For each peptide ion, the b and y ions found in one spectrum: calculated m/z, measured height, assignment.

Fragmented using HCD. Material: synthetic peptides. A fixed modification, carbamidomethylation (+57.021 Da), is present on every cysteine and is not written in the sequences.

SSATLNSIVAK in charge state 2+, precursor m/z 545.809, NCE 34
picco 147.113 int. 21 y1
picco 175.071 int. 47 b2
picco 218.150 int. 42 y2
picco 246.108 int. 12 b3
picco 317.218 int. 44 y3
picco 347.156 int. 14 b4
picco 372.734 int. 5 y7(2+)
picco 423.258 int. 2 y8(2+)
picco 430.302 int. 12 y4
picco 460.240 int. 2 b5
picco 517.334 int. 29 y5
picco 631.377 int. 100 y6
picco 744.461 int. 80 y7
picco 845.509 int. 78 y8
picco 916.546 int. 51 y9
picco 1003.578 int. 2 y10

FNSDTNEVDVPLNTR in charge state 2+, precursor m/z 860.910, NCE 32
picco 175.119 int. 4 y1
picco 262.119 int. 17 b2
picco 276.167 int. 4 y2
picco 349.151 int. 4 b3
picco 390.210 int. 5 y3
picco 464.178 int. 3 b4
picco 503.294 int. 3 y4
picco 565.225 int. 2 b5
picco 600.346 int. 100 y5
picco 679.268 int. 1 b6
picco 699.415 int. 41 y6
picco 808.311 int. 3 b7
picco 814.442 int. 39 y7
picco 907.379 int. 1 b8
picco 913.510 int. 27 y8
picco 1022.406 int. 2 b9
picco 1042.553 int. 13 y9
picco 1156.596 int. 13 y10
picco 1257.643 int. 9 y11
picco 1372.670 int. 5 y12
picco 1459.702 int. 8 y13
picco 1573.745 int. 1 y14

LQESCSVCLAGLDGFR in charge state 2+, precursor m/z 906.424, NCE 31
picco 175.119 int. 13 y1
picco 242.150 int. 78 b2
picco 322.187 int. 4 y2
picco 371.193 int. 28 b3
picco 379.209 int. 68 y3
picco 458.225 int. 10 b4
picco 494.236 int. 28 y4
picco 607.320 int. 10 y5
picco 618.255 int. 4 b5
picco 664.341 int. 75 y6
picco 705.287 int. 4 b6
picco 735.378 int. 69 y7
picco 785.853 int. 3 y14(2+)
picco 804.356 int. 5 b7
picco 848.462 int. 33 y8
picco 849.882 int. 2 y15(2+)
picco 964.386 int. 3 b8
picco 1008.493 int. 100 y9
picco 1077.470 int. 1 b9
picco 1107.562 int. 32 y10
picco 1148.507 int. 2 b10
picco 1194.594 int. 48 y11
picco 1354.624 int. 28 y12
picco 1441.656 int. 38 y13
picco 1570.699 int. 40 y14

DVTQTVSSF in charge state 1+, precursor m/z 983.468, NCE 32
picco 166.086 int. 14 y1
picco 215.103 int. 100 b2
picco 253.118 int. 19 y2
picco 316.150 int. 73 b3
picco 340.150 int. 19 y3
picco 439.219 int. 3 y4
picco 444.209 int. 31 b4
picco 540.266 int. 5 y5
picco 545.257 int. 93 b5
picco 644.325 int. 6 b6
picco 668.325 int. 4 y6

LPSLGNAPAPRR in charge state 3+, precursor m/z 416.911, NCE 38
picco 175.119 int. 30 y1
picco 211.144 int. 6 b2
picco 214.640 int. 2 y3(2+)
picco 250.159 int. 1 y4(2+)
picco 298.176 int. 3 b3
picco 298.685 int. 22 y5(2+)
picco 331.220 int. 1 y2
picco 334.204 int. 12 y6(2+)
picco 391.225 int. 5 y7(2+)
picco 419.736 int. 40 y8(2+)
picco 428.273 int. 7 y3
picco 476.278 int. 39 y9(2+)
picco 499.310 int. 3 y4
picco 519.794 int. 100 y10(2+)
picco 568.320 int. 14 y11(2+)
picco 596.363 int. 24 y5
picco 667.400 int. 4 y6
picco 781.443 int. 2 y7
picco 821.452 int. 11 b9
picco 838.464 int. 8 y8
picco 951.548 int. 1 y9
picco 1038.580 int. 1 y10

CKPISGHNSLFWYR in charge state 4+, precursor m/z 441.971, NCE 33
picco 175.119 int. 37 y1
picco 262.634 int. 2 y3(2+)
picco 289.133 int. 27 b2
picco 293.655 int. 1 b5(2+)
picco 298.813 int. 1 b8(3+)
picco 327.824 int. 3 b9(3+)
picco 336.169 int. 4 y4(2+)
picco 338.182 int. 63 y2
picco 386.186 int. 1 b3
picco 390.695 int. 12 b7(2+)
picco 447.716 int. 32 b8(2+)
picco 491.232 int. 55 b9(2+)
picco 493.248 int. 2 y7(2+)
picco 499.270 int. 1 b4
picco 524.262 int. 100 y3
picco 547.774 int. 7 b10(2+)
picco 561.778 int. 1 y8(2+)
picco 586.302 int. 1 b5
picco 590.288 int. 1 y9(2+)
picco 621.308 int. 2 b11(2+)
picco 633.804 int. 1 y10(2+)
picco 643.323 int. 2 b6
picco 671.330 int. 38 y4
picco 780.382 int. 3 b7
picco 784.414 int. 2 y5
picco 871.446 int. 2 y6
picco 981.457 int. 1 b9
picco 985.489 int. 2 y7

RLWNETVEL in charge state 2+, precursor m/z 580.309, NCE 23
picco 132.102 int. 17 y1
picco 261.145 int. 25 y2
picco 400.706 int. 13 b6(2+)
picco 450.240 int. 8 b7(2+)
picco 514.762 int. 8 b8(2+)
picco 699.357 int. 10 b5
picco 800.405 int. 40 b6
picco 899.473 int. 100 b7
picco 1028.516 int. 49 b8

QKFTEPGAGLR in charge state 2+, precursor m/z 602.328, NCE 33
picco 175.119 int. 16 y1
picco 257.161 int. 4 b2
picco 288.203 int. 1 y2
picco 345.224 int. 4 y3
picco 404.229 int. 9 b3
picco 416.262 int. 1 y4
picco 473.283 int. 5 y5
picco 505.277 int. 1 b4
picco 515.272 int. 1 b10(2+)
picco 538.298 int. 5 y10(2+)
picco 570.336 int. 100 y6
picco 634.320 int. 1 b5
picco 699.378 int. 14 y7
picco 800.426 int. 37 y8
picco 947.495 int. 63 y9
picco 1075.589 int. 1 y10

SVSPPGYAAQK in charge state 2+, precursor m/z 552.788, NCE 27
picco 147.113 int. 2 y1
picco 187.108 int. 25 b2
picco 274.140 int. 15 b3
picco 346.208 int. 1 y3
picco 367.695 int. 12 y7(2+)
picco 371.193 int. 1 b4
picco 416.222 int. 100 y8(2+)
picco 417.246 int. 1 y4
picco 459.738 int. 59 y9(2+)
picco 637.330 int. 4 y6
picco 688.330 int. 1 b7
picco 734.383 int. 45 y7
picco 831.436 int. 32 y8
picco 918.468 int. 39 y9

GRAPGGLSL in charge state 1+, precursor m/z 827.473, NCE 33
picco 214.130 int. 42 b2
picco 219.134 int. 11 y2
picco 285.167 int. 51 b3
picco 439.241 int. 5 b5
picco 543.314 int. 100 y6
picco 609.347 int. 10 b7
picco 614.351 int. 34 y7
picco 696.379 int. 16 b8

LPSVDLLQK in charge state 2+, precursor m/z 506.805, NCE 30
picco 147.113 int. 22 y1
picco 211.144 int. 30 b2
picco 298.176 int. 4 b3
picco 450.263 int. 100 y8(2+)
picco 501.340 int. 4 y4
picco 512.271 int. 4 b5
picco 616.366 int. 9 y5
picco 625.356 int. 6 b6
picco 715.435 int. 10 y6
picco 802.467 int. 32 y7
picco 899.520 int. 17 y8

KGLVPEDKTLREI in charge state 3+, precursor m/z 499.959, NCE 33
picco 132.102 int. 3 y1
picco 186.124 int. 2 b2
picco 299.208 int. 4 b3
picco 316.192 int. 2 y5(2+)
picco 380.240 int. 11 y6(2+)
picco 398.276 int. 35 b4
picco 417.246 int. 11 y3
picco 437.753 int. 19 y7(2+)
picco 484.774 int. 1 b9(2+)
picco 495.329 int. 2 b5
picco 502.275 int. 2 y8(2+)
picco 530.330 int. 25 y4
picco 550.801 int. 100 y9(2+)
picco 600.335 int. 14 y10(2+)
picco 624.372 int. 9 b6
picco 631.377 int. 74 y5
picco 656.877 int. 2 y11(2+)
picco 683.888 int. 1 b12(2+)
picco 685.388 int. 28 y12(2+)
picco 739.398 int. 8 b7
picco 759.472 int. 12 y6
picco 867.493 int. 2 b8
picco 874.499 int. 15 y7
picco 1003.542 int. 6 y8
picco 1100.595 int. 33 y9
picco 1199.663 int. 1 y10